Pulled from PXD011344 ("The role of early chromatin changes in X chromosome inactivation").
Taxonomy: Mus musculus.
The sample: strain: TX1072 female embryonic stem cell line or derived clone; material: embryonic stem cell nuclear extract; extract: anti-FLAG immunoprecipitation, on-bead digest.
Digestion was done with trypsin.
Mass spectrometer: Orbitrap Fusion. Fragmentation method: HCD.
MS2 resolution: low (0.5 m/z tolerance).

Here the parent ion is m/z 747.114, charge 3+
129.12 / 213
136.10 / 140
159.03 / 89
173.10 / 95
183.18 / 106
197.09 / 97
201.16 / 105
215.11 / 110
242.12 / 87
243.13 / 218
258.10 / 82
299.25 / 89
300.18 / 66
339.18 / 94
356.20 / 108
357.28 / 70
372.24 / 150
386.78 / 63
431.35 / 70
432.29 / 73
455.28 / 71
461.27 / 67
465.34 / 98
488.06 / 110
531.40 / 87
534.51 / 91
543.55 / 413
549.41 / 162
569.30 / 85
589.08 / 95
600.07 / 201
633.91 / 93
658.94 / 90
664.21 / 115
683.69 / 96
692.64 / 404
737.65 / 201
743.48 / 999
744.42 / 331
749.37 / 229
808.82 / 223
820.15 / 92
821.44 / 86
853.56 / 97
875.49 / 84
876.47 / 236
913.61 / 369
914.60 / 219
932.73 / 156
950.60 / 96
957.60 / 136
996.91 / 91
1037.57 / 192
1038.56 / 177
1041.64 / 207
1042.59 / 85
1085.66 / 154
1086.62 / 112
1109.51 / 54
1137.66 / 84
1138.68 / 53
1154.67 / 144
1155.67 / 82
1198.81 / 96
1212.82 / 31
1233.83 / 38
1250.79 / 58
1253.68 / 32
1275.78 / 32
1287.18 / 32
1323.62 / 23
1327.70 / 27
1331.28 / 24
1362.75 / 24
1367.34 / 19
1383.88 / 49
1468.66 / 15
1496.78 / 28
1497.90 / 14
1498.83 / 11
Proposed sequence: KGILHPTPIQIQGIPTILSGR
Estimated probability: 0.99
Molecular formula: C102H175N29O27; Share of listed intensity explained: 51%; Cleavages seen: 9 of 20; From protein: Probable ATP-dependent RNA helicase DDX41 (Ddx41, Q91VN6); Protein positions: 199-219; Observed mass: 2238.320 Da
Peak labels: 432.29 -> y4 | 743.48 -> y7 | 372.24 -> y7++ | 913.61 -> y9 | 1041.64 -> y10 | 1154.67 -> y11 | 299.25 -> b3 | 549.41 -> b5 | 957.60 -> b9 | 1085.66 -> b10 | 543.55 -> b10++ | 1198.81 -> b11 | 600.07 -> b11++ | 664.21 -> b12++ | 1383.88 -> b13 | 692.64 -> b13++ | 1496.78 -> b14 | 749.37 -> b14++ | 215.11 -> y2-NH3 | 1137.66 -> y11-NH3 | 531.40 -> b5-H2O | 534.51 -> b10-H2O++ | 744.42 -> y7 M+1 | 1042.59 -> y10 M+1 | 1086.62 -> b10 M+1 | 1138.68 -> y11-NH3 M+1 | 1155.67 -> y11 M+1 | 1497.90 -> b14 M+1